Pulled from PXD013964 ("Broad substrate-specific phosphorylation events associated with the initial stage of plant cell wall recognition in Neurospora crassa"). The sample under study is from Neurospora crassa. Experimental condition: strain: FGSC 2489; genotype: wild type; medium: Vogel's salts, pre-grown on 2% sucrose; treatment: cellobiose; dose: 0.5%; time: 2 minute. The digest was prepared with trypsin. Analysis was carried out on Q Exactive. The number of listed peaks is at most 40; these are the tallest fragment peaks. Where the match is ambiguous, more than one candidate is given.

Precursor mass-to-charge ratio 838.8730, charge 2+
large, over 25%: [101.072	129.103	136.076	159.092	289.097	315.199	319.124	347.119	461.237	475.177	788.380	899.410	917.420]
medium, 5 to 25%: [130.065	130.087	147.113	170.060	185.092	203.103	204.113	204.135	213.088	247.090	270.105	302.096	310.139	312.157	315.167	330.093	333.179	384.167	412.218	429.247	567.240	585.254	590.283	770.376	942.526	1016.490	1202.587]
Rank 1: WC[Carbamidomethyl]QWVEPTEGAEGK
Estimated probability: 99%
Close rivals: n/a
Calculated monoisotopic mass: 1675.7301 Da | Intensity explained: 65% | Bond coverage: 10 of 13 | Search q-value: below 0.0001 | From protein: Delta-12 fatty acid desaturase (ods, Q7S463) | Residues: 444-457 | Taxon: Neurospora crassa | Precursor neutral mass: 1675.731 Da | Order taken from the database: W1-C2, P7-T8, G10-A11
Fragment assignments: 147.113 y1 +K | 204.135 y2 +G | 333.179 y3 +E | 461.237 y5 +GA | 590.283 y6 +E | 788.380 y8 +PT | 917.420 y9 +E | 1016.490 y10 +V | 1202.587 y11 +W | 347.119 b2 +WC[Carbamidomethyl] | 475.177 b3 +Q | 129.103 y1-H2O | 130.087 y1-NH3 | 315.167 y3-H2O | 770.376 y8-H2O | 899.410 y9-H2O | 319.124 a2 | 289.097 int. C[Carbamidomethyl]Q | 585.254 int. PTEGAE | 101.072 imm(Q) | 159.092 imm(W)